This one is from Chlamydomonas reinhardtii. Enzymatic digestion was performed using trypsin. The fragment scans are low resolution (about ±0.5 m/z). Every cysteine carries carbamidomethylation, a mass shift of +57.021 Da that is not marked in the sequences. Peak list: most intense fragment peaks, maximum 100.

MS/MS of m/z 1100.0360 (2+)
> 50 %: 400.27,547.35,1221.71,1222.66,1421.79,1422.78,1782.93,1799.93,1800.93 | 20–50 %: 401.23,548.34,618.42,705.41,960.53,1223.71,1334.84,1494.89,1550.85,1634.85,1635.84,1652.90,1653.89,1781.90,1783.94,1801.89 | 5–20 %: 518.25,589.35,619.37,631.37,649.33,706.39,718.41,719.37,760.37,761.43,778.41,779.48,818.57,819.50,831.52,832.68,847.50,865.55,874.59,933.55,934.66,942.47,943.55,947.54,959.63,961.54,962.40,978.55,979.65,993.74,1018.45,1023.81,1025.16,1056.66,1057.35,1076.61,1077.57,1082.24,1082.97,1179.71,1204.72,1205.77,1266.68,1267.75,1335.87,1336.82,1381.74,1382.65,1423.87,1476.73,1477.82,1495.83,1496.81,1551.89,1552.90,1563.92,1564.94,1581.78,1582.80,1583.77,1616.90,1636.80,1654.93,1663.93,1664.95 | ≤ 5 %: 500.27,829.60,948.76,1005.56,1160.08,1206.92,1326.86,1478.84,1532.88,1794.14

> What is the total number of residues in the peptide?
20 amino acid residues.

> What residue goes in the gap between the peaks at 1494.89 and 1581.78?
A difference of 86.89 is observed; it matches serine (S), residue mass 87.03.

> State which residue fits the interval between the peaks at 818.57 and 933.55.
The distance between the peaks is 114.98, which fits the residue mass of aspartate (D), 115.03.

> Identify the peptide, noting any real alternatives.
1) ATYAELESIQCDLSAFPGVK (confidence 0.99)

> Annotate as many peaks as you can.
y4 at 400.27, y4 13C at 401.23, b5-H2O at 518.25, y5 at 547.35, y5 13C at 548.34, y6 at 618.42, y6 13C at 619.37, b6-H2O at 631.37, b6 at 649.33, y7 at 705.41, y7 13C at 706.39, b7-H2O at 760.37, b7-H2O 13C at 761.43, b7 at 778.41, b7 13C at 779.48, y8 at 818.57, y8 13C at 819.50, b8-H2O at 847.50, b8 at 865.55, y9 at 933.55, y9 13C at 934.66, b9-H2O at 960.53, b9-H2O 13C at 961.54, b9 at 978.55, b9 13C at 979.65, y10-NH3 at 1076.61, y10-NH3 13C at 1077.57, y11-NH3 at 1204.72, y11-NH3 13C at 1205.77, y11 at 1221.71, y11 13C at 1222.66, b11 at 1266.68, b11 13C at 1267.75, y12 at 1334.84, y12 13C at 1335.87, b12 at 1381.74, b12 13C at 1382.65, y13 at 1421.79, y13 13C at 1422.78, b13-H2O at 1476.73, b13-NH3 at 1477.82, b13-NH3 13C at 1478.84, b13 at 1494.89, b13 13C at 1495.83, y14-H2O at 1532.88, y14 at 1550.85, y14 13C at 1551.89, b14-H2O at 1563.92, b14-H2O 13C at 1564.94, b14 at 1581.78, b15-H2O at 1634.85, b15-NH3 at 1635.84, b15-NH3 13C at 1636.80, b15 at 1652.90, b15 13C at 1653.89, y15 at 1663.93, y15 13C at 1664.95, b16-H2O at 1781.90, b16-NH3 at 1782.93, b16-NH3 13C at 1783.94, b16 at 1799.93, b16 13C at 1800.93

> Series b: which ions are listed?
b6, b7, b8, b9, b11, b12, b13, b14, b15 and b16.

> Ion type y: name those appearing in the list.
y4, y5, y6, y7, y8, y9, y11, y12, y13, y14 and y15.

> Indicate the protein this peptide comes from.
Nitrogen regulatory protein PII (CHLRE_07g357350v5, A0A2K3DLS9), residues 59 to 78.